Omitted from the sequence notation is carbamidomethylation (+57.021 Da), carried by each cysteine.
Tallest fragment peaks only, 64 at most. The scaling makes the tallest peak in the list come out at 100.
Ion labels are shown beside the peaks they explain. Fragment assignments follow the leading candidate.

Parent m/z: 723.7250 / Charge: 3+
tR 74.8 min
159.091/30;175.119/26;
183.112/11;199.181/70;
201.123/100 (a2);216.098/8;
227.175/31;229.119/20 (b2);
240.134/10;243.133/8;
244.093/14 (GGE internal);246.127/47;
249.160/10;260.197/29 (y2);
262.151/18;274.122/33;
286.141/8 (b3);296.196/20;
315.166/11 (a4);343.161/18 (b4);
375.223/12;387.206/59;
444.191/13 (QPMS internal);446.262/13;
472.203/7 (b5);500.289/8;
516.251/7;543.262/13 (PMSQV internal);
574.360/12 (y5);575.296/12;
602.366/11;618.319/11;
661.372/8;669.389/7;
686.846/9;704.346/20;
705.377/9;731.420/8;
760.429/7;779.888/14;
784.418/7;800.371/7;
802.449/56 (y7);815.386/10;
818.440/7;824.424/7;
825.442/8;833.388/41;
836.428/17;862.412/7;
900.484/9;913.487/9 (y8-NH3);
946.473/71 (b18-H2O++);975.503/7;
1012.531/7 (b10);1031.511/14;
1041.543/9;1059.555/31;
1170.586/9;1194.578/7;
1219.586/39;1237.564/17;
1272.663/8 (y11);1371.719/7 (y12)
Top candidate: DLGGEVVKVDLNQPMSQVLK
Estimated confidence: 0.99
Backbone bonds with an ion: 10 of 19
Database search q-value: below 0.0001
Observed mass: 2168.153 Da
Order not fixed by the main ion series: D1-L2, V6-K8, L11-Q13, P14-M15, S16-V18, L19-K20

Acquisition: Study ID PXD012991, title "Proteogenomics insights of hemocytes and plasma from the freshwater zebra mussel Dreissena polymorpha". The sample analysed here came from Dreissena polymorpha. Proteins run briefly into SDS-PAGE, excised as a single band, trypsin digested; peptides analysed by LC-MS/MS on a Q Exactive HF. Enzymatic digestion was performed using trypsin.